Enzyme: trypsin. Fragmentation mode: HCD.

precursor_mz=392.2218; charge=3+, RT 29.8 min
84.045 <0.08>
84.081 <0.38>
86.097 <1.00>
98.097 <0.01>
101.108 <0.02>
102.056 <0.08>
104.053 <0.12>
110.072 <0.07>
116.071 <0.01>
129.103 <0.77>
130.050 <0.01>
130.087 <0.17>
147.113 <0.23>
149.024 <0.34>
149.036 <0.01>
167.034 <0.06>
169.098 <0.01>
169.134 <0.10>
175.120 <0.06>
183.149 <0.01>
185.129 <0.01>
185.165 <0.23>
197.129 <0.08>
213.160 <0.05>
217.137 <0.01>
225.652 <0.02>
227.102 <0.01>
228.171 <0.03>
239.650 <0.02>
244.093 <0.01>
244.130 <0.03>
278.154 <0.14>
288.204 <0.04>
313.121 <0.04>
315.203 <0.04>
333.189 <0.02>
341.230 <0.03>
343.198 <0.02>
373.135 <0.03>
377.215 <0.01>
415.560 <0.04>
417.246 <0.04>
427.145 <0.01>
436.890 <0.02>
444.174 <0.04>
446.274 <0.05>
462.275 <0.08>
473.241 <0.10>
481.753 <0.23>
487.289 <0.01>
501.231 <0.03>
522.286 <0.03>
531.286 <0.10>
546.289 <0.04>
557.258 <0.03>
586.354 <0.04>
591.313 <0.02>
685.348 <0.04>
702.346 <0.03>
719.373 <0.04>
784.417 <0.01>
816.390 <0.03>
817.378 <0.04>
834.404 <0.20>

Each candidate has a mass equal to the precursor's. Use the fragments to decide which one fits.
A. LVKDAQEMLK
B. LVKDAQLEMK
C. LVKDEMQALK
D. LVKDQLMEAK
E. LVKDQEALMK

The answer is E. Matched b and y ions stand at 7 for A, 7 for B, 6 for C, 7 for D and 10 for E.

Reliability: 99%
What each peak is: y1 +K 147.113; y2 +M 278.154; y4 +AL 462.275; y5 +E 591.313; y6 +Q 719.373; y7 +D 834.404; y8++ +K 481.753; y9++ +V 531.286; b2 +LV 213.160; b7 784.417; y1-H2O 129.103; y1-NH3 130.087; y6-NH3 702.346; y7-H2O 816.390; y7-NH3 817.378; y8-NH3++ 473.241; y9-H2O++ 522.286; a2 185.165; int. AL 185.129; int. VK 228.171; int. DQ 244.093; int. KD 244.130; int. VKD 343.198; int. DQE 373.135; int. DQEA 444.174; int. KDQE 501.231; immonium E-H2O 84.045; immonium K-NH3 84.081; immonium L/I 86.097; immonium K 101.108; immonium E 102.056; immonium M 104.053